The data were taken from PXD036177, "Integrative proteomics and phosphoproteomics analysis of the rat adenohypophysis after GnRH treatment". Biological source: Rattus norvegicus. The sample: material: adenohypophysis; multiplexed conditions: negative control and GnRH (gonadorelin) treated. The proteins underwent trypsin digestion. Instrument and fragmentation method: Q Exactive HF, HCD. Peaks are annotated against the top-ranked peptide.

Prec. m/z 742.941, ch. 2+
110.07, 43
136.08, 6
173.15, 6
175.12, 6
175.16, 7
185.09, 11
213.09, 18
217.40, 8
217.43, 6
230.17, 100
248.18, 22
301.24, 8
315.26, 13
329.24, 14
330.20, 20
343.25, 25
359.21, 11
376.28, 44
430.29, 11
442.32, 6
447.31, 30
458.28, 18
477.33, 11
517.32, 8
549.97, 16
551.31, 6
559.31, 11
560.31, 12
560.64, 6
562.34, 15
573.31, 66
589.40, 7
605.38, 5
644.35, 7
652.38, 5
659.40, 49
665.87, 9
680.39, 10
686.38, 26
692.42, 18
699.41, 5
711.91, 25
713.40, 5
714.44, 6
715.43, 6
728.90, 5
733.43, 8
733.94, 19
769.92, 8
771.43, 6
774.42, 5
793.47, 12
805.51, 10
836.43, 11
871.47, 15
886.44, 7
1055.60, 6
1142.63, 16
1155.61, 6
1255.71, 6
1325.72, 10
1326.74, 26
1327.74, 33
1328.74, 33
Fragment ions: 376.28 = y1 | 477.33 = y2 | 605.38 = y3 | 692.42 = y4 | 805.51 = y5 | 1055.60 = y7 | 1142.63 = y8 | 343.25 = b1 | 430.29 = b2 | 517.32 = b3 | 680.39 = b4 | 793.47 = b5 | 315.26 = a1 | 733.94 = precursor-H2O^2+ | 136.08 = Imm-Y | 230.17 = cleaved tag
Peptide matches:
- (+229.16)-LSSYLSQTK(+229.16) (almost certain, 99%)
Molecular formula: C61[13C]8H115N13[15N]2O20
Calculated mass: 1483.8652 Da
Backbone bonds with an ion: 8 of 8
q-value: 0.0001
Species: Rattus norvegicus